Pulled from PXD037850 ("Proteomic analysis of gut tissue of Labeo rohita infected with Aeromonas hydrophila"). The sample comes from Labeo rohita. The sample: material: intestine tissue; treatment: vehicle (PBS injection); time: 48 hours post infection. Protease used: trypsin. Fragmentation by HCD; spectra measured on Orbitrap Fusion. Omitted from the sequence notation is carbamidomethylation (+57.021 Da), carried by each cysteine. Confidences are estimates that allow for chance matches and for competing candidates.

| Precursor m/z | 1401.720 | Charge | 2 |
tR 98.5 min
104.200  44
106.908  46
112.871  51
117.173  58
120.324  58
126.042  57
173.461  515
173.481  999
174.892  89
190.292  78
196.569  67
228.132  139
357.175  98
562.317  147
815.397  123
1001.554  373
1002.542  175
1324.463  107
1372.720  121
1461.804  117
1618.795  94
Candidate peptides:
  NLEVLNMFNNQIEELPTQISSLQK (60%)
Neutral mass: 2801.425 Da
Explained peaks: b2 = 228.132, b3 = 357.175, y5 = 562.317, y9 = 1001.554, y12 = 1372.720